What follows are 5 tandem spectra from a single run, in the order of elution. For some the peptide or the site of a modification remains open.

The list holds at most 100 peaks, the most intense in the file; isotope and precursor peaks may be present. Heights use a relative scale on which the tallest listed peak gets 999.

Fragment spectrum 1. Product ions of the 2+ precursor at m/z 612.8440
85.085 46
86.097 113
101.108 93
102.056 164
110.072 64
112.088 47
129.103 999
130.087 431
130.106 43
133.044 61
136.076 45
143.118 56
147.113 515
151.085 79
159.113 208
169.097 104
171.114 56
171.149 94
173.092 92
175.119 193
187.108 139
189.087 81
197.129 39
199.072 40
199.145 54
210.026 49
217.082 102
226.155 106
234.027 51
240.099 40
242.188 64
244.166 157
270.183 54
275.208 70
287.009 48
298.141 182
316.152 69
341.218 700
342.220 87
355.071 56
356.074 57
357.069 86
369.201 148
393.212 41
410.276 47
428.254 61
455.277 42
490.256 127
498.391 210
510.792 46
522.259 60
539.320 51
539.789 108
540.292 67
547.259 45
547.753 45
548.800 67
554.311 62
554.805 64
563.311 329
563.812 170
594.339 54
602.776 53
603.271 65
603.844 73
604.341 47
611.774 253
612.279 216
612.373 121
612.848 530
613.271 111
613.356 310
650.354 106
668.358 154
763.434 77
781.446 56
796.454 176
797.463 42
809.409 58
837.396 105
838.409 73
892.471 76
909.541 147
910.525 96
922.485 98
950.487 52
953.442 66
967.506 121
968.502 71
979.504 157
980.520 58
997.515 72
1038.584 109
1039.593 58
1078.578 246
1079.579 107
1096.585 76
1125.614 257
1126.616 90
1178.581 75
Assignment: VSELKEELKK + a sodium ion in place of a proton (+21.982 Da) (site open)
P(correct): 0.90
Peak labels: L/I immonium at 86.097, K immonium at 101.108, E immonium at 102.056, y1-H2O+ at 129.103, y1-NH3+ at 130.087, y1-H2O+ isotope at 130.106, y1+ at 147.113, a2+ at 159.113, b2-H2O+ at 169.097, b2+ at 187.108, y2+ at 275.208, b3-H2O+ at 298.141, b3+ at 316.152, internal E(+21.98)LK at 393.212, y7++ at 455.277, y8-H2O++ at 510.792, y4+ at 539.320, b9++ at 539.789, b9++ isotope at 540.292, y9-H2O++ at 554.311, y9-NH3++ at 554.805, y9++ at 563.311, y9++ isotope at 563.812, prec-H2O++ at 603.844, prec-H2O++ isotope at 604.341, prec++ at 612.848, prec++ isotope at 613.356, y5-H2O+ at 650.354, y5+ at 668.358, y6+ at 796.454, y6+ isotope at 797.463, a7+ at 809.409, b7+ at 837.396, y7+ at 909.541, a8+ at 922.485, b8+ at 950.487, y8+ at 1038.584, y8+ isotope at 1039.593, b9+ at 1078.578, b9+ isotope at 1079.579, y9+ at 1125.614, y9+ isotope at 1126.616

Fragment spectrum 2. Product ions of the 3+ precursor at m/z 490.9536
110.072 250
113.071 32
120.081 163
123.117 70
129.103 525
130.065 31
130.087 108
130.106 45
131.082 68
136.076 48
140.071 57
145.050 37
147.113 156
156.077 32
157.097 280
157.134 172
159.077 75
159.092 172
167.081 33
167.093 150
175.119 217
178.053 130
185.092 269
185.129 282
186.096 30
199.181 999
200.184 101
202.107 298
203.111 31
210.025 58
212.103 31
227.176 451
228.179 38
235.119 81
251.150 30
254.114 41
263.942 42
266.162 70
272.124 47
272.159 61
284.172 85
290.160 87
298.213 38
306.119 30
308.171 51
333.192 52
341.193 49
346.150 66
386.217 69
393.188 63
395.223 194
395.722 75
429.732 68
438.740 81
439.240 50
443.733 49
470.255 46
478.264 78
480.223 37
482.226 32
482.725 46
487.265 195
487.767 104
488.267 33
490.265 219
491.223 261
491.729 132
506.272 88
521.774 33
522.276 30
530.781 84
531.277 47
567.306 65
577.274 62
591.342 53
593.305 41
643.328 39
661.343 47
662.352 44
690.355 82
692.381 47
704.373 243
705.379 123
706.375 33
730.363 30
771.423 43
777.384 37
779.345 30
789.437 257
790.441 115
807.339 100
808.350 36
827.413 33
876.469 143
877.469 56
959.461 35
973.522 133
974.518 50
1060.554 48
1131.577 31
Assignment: ILIASPSPTHIH(+57.02)K
P(correct): 0.45
Also possible: ILIASPSPTH(+57.02)IHK [0.25]
Peak labels (best match): H immonium at 110.072, y1-H2O+ at 129.103, y1-NH3+ at 130.087, y1-H2O+ isotope at 130.106, y1+ at 147.113, a2+ at 199.181, a2+ isotope at 200.184, b2+ at 227.176, b2+ isotope at 228.179, internal SPS-H2O at 254.114, internal SPS at 272.124, internal IAS at 272.159, internal LIA at 298.213, y2+ at 341.193, y6-H2O++ at 386.217, y6++ at 395.223, y6++ isotope at 395.722, y7-H2O++ at 429.732, y7++ at 438.740, y7++ isotope at 439.240, y8-H2O++ at 478.264, y8++ at 487.265, y8++ isotope at 487.767, y8++ 2nd isotope at 488.267, y9-H2O++ at 521.774, y9-H2O++ isotope at 522.276, y9++ at 530.781, y4+ at 591.342, internal PTHIH(+57.02) at 643.328, y5+ at 692.381, y6-H2O+ at 771.423, y6+ at 789.437, y6+ isotope at 790.441, y7+ at 876.469, y7+ isotope at 877.469, y8+ at 973.522, y8+ isotope at 974.518, y9+ at 1060.554

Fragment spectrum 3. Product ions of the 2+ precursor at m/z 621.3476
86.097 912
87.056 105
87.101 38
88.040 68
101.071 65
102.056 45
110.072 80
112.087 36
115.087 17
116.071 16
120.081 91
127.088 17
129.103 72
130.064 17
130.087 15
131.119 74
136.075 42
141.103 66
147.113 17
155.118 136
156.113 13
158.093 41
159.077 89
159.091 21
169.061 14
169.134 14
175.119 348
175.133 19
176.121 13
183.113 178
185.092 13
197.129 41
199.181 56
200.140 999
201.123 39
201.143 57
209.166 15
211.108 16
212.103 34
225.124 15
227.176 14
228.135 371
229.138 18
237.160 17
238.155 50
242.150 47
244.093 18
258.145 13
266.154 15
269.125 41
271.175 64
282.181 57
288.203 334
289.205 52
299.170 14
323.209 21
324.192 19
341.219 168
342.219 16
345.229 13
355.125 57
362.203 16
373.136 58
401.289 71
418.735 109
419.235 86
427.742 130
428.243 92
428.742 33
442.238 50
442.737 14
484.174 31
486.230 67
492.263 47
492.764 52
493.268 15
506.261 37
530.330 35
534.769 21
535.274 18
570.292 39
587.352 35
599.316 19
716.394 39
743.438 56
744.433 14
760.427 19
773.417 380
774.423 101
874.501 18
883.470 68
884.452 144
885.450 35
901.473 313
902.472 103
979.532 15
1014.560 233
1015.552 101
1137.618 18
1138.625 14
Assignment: NLLQGEE(+57.02)LLR
P(correct): 0.40
Also possible: NLLQGE(+57.02)ELLR [0.35]
Peak labels (best match): L/I immonium at 86.097, a1+ at 87.056, L/I immonium isotope at 87.101, Q immonium at 101.071, E immonium at 102.056, R-NH3 immonium at 112.087, y1-NH3+ at 158.093, y1+ at 175.119, y1+ isotope at 176.121, internal LL-CO at 199.181, a2+ at 200.140, a2+ isotope at 201.143, b2-NH3+ at 211.108, internal LL at 227.176, b2+ at 228.135, b2+ isotope at 229.138, internal LQ at 242.150, y2-NH3+ at 271.175, y2+ at 288.203, y2+ isotope at 289.205, internal LQG at 299.170, b3-H2O+ at 323.209, b3-NH3+ at 324.192, b3+ at 341.219, b3+ isotope at 342.219, internal GEE(+57.02)-H2O at 355.125, internal GEE(+57.02) at 373.136, y3+ at 401.289, y7-H2O++ at 442.238, y7-H2O++ isotope at 442.737, y4+ at 587.352, y5+ at 716.394, y6+ at 773.417, y6+ isotope at 774.423, y7-H2O+ at 883.470, y7-NH3+ at 884.452, y7-NH3+ isotope at 885.450, y7+ at 901.473, y7+ isotope at 902.472, y8+ at 1014.560

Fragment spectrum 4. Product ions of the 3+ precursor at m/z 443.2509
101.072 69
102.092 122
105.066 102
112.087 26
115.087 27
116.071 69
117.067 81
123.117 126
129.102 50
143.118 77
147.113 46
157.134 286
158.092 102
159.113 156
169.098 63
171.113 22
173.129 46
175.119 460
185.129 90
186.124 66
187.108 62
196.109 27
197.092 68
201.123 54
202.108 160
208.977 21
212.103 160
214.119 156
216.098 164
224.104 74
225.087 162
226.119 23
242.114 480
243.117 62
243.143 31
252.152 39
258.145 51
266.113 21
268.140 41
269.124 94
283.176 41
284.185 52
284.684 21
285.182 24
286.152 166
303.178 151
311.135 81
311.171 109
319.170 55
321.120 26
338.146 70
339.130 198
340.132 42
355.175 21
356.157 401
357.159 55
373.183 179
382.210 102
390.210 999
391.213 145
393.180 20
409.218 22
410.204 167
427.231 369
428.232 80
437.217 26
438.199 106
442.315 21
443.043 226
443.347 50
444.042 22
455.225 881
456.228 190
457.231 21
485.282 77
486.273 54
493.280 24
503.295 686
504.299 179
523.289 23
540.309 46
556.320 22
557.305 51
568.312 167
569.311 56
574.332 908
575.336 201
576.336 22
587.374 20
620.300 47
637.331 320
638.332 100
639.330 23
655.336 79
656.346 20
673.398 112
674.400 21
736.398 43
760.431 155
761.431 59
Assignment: (+57.02)-SPNVLSVALSQR
P(correct): 0.65
Peak labels: Q immonium at 101.072, R-NH3 immonium at 112.087, a1+ at 117.067, internal VA-CO at 143.118, internal AL-CO at 157.134, y1-NH3+ at 158.092, internal SV-CO at 159.113, internal SV-H2O at 169.098, internal VA at 171.113, internal LS-CO at 173.129, y1+ at 175.119, internal AL at 185.129, internal SV at 187.108, internal LS at 201.123, internal PN at 212.103, a2+ at 214.119, internal SQ at 216.098, b2-H2O+ at 224.104, b2+ at 242.114, b2+ isotope at 243.117, y4-H2O++ at 243.143, y4++ at 252.152, internal SVA at 258.145, y2-NH3+ at 286.152, y2+ at 303.178, internal PNV at 311.171, b3-H2O+ at 338.146, b3-NH3+ at 339.130, b3-NH3+ isotope at 340.132, b3+ at 356.157, b3+ isotope at 357.159, y3-NH3+ at 373.183, y3+ at 390.210, y3+ isotope at 391.213, a4+ at 427.231, a4+ isotope at 428.232, b4-H2O+ at 437.217, b4-NH3+ at 438.199, b4+ at 455.225, b4+ isotope at 456.228, b4+ 2nd isotope at 457.231, y4-H2O+ at 485.282, y4+ at 503.295, y4+ isotope at 504.299, y5-H2O+ at 556.320, y5-NH3+ at 557.305, b5+ at 568.312, b5+ isotope at 569.311, y5+ at 574.332, y5+ isotope at 575.336, y5+ 2nd isotope at 576.336, b6-H2O+ at 637.331, b6-H2O+ isotope at 638.332, b6-H2O+ 2nd isotope at 639.330, b6+ at 655.336, y6+ at 673.398, y6+ isotope at 674.400, b7-H2O+ at 736.398, y7+ at 760.431, y7+ isotope at 761.431

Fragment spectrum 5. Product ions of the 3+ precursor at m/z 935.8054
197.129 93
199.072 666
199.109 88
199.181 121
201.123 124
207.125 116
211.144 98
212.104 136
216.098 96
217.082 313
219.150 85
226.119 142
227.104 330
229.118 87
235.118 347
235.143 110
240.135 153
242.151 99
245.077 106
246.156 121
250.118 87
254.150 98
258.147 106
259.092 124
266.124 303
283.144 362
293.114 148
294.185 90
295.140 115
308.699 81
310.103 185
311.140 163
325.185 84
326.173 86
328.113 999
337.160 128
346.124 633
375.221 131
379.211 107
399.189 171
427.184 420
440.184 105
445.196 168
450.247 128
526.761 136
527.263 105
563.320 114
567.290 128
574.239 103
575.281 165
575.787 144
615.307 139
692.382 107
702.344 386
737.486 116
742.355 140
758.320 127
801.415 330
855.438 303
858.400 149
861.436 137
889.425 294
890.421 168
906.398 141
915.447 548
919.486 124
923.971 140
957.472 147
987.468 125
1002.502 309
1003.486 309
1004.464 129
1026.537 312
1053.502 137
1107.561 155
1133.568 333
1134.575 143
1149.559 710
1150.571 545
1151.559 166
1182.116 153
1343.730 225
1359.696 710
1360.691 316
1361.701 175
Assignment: ESEVFYELAHQLPLPHNVSSH(+15.99)LDK
P(correct): 0.70
Peak labels: b2-H2O+ at 199.072, internal EV-CO at 201.123, internal PH-CO at 207.125, internal LP at 211.144, b2+ at 217.082, internal EV at 229.118, internal PH at 235.118, internal QL at 242.151, internal HQ at 266.124, internal FY-CO at 283.144, internal YE at 293.114, internal FY at 311.140, b3-H2O+ at 328.113, internal AHQ at 337.160, b3+ at 346.124, y3+ at 375.221, internal HQL at 379.211, b4-H2O+ at 427.184, b4+ at 445.196, internal LAHQ at 450.247, y9++ at 526.761, y9++ isotope at 527.263, b5-H2O+ at 574.239, y10++ at 575.281, y10++ isotope at 575.787, y5+ at 615.307, y6+ at 702.344, y7+ at 801.415, y8+ at 915.447, y19++ at 1107.561, y10+ at 1149.559, y10+ isotope at 1150.571, y12+ at 1359.696, y12+ isotope at 1360.691, y12+ 2nd isotope at 1361.701

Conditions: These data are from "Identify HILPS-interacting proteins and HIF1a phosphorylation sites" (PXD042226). The sample material stems from Homo sapiens. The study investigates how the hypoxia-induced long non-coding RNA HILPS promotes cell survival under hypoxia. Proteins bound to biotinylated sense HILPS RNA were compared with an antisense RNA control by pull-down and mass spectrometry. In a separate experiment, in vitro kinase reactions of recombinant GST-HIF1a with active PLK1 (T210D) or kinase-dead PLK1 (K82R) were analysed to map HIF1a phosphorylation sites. Recorded for this sample: material: in vitro kinase reaction (recombinant GST-HIF1a); treatment: kinase: PLK1 K82R (kinase-dead control). The proteins had been digested by trypsin. Fragmentation: HCD; instrument: Q Exactive.